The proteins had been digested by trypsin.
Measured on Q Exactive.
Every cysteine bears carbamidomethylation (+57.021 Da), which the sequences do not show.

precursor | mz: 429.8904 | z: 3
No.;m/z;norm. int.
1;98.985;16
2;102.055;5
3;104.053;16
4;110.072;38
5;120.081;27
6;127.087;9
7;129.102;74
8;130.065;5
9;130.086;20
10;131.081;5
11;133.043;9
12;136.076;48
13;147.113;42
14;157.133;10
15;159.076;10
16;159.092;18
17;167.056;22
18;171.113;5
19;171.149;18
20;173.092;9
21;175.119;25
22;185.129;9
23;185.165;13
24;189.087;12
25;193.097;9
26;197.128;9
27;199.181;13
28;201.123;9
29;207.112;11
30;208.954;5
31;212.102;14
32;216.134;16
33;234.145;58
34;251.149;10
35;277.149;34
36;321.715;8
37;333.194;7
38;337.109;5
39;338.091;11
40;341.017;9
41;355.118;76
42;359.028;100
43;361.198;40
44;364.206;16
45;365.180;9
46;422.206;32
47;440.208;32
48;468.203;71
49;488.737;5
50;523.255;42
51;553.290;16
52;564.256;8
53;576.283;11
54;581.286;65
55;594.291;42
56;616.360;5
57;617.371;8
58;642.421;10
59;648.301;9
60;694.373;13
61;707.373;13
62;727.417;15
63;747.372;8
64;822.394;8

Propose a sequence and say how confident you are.
CGHLIIATGMSK
Reliability: confident, 99%

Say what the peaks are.
immonium M 104.053
immonium H 110.072
y_1-H2O 129.102
y_1-NH3 130.086
int. TG-CO 131.081
a_1 133.043
y_1 147.113
int. IA-CO 157.133
int. TG 159.076
int. AT 173.092
int. IA 185.129
y_2-H2O 216.134
y_2 234.145
int. HL 251.149
b_3-H2O 337.109
b_3 355.118
y_4 422.206
a_4 440.208
b_4 468.203
y_5 523.255
a_5 553.290
y_6-H2O 576.283
b_5 581.286
y_6 594.291
b_6 694.373
y_7 707.373

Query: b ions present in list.
b3, b4, b5 and b6.

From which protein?
Uncharacterized protein (DPMN_041224, A0A9D4CWU0), residues 166 to 177.

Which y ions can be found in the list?
y1, y2, y4, y5, y6 and y7.